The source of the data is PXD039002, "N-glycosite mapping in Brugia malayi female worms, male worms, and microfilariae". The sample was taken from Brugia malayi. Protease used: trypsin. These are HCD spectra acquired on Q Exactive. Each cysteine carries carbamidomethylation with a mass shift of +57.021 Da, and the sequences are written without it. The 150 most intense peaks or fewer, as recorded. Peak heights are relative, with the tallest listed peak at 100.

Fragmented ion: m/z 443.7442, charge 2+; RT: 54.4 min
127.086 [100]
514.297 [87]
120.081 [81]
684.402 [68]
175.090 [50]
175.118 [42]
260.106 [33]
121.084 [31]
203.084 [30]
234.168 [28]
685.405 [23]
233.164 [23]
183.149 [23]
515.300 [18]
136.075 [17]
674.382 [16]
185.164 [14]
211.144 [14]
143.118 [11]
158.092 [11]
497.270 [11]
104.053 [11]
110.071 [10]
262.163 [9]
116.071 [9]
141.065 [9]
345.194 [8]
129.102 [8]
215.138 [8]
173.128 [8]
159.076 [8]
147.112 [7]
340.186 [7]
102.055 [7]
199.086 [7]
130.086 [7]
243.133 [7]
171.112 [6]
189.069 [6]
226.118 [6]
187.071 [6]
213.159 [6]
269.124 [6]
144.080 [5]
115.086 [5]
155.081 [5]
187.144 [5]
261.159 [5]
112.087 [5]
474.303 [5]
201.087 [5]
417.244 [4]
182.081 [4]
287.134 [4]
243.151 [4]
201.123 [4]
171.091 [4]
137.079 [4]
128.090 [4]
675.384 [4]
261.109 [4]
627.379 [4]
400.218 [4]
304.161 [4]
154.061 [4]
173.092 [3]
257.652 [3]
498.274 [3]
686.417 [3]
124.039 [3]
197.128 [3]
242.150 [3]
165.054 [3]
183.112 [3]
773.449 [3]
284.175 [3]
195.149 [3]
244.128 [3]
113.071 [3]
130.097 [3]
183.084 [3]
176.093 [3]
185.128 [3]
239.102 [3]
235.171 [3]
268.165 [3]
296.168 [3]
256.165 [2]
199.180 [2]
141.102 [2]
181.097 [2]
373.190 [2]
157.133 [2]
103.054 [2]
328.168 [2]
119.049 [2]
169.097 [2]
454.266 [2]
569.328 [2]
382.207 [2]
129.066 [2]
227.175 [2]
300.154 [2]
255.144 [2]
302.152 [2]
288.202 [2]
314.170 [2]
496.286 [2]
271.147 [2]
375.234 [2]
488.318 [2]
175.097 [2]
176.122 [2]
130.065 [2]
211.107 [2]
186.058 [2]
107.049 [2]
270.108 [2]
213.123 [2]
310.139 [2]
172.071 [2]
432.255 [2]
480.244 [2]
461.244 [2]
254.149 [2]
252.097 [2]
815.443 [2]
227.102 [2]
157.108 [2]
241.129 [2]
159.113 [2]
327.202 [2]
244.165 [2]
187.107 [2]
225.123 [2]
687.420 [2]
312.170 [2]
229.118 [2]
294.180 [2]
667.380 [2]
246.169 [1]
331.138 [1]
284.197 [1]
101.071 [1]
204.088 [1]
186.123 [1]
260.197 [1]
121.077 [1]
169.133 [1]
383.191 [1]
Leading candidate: AMGLPLER
Probability: 99%
Other contenders: none found
PTMs: none
Formula: C38H67N11O11S
Monoisotopic mass: 885.4742 Da
Share of listed intensity explained: 39%
Bond coverage: 7 of 7
Protein's organism: Brugia malayi
Ion assignments: 514.297 -> y4; 684.402 -> y6; 175.090 -> a2; 175.118 -> y1; 260.106 -> b3; 203.084 -> b2; 685.405 -> y6 iso1; 515.300 -> y4 iso1; 158.092 -> y1-NH3; 497.270 -> y4-NH3; 104.053 -> immonium M; 345.194 -> a4; 340.186 -> int(PLE); 102.055 -> immonium E; 112.087 -> immonium R-NH3; 417.244 -> y3; 287.134 -> y2-NH3; 261.109 -> b3 iso1; 627.379 -> y5; 400.218 -> y3-NH3; 304.161 -> y2; 257.652 -> y4^2+; 498.274 -> y4-NH3 iso1; 176.093 -> a2 iso1; 268.165 -> int(GLP); 373.190 -> b4; 302.152 -> int(MGL); 496.286 -> y4-H2O; 176.122 -> y1 iso1; 815.443 -> y7; 157.108 -> y1-H2O; 667.380 -> y6-NH3; 204.088 -> b2 iso1